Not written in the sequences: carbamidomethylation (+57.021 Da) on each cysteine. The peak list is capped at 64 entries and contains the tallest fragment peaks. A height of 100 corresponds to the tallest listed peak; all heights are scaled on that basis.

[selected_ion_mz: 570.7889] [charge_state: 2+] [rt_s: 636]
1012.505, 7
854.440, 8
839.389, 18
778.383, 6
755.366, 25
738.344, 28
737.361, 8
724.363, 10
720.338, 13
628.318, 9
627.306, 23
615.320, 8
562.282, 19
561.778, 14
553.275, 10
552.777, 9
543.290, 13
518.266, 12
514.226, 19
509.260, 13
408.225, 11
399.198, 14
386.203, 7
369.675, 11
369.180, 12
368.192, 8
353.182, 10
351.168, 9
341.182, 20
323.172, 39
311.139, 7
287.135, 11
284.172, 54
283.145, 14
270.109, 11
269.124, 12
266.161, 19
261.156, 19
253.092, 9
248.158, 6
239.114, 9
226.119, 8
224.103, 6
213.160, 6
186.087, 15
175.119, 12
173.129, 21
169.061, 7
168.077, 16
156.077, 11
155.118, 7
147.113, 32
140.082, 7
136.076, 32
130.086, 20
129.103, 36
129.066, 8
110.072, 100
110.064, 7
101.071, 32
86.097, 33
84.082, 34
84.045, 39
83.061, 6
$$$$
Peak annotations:
  147.11 y1
  284.17 y2
  399.20 y3
  514.23 y4
  627.31 y5
  755.37 y6
  854.44 y7
  1012.51 y9
  186.09 b2
  287.14 b3
  386.20 b4
  129.10 y1-H2O
  130.09 y1-NH3
  266.16 y2-H2O
  737.36 y6-H2O
  738.34 y6-NH3
  369.68 y6-NH3(2+)
  168.08 b2-H2O
  169.06 b2-NH3
  269.12 b3-H2O
  270.11 b3-NH3
  368.19 b4-H2O
  369.18 b4-NH3
  724.36 b7-H2O
  839.39 b8-H2O
  101.07 a1
  561.78 precursor-H2O(2+)
  253.09 internal-DH
  84.05 imm. Q-NH3
  84.08 imm. K-NH3
  86.10 imm. L/I
  110.07 imm. H
  562.28 precursor-H2O(2+) isotope
Candidate peptides:
#1 QGTVQLDDHK 99%
Mods: none | Elemental formula: C47H77N15O18 | Matched intensity: 66% | Bonds covered: 9 of 9 | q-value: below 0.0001 | Stretches of unproven order: none

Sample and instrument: The runs appear to be proteomic (1 µg total) injections of what may be sand samples, possibly extracted with acetic acid. They fall into two groups (e1 and e2) with three runs each. Protease for the digest: trypsin. The technique used to fragment the peptides was HCD.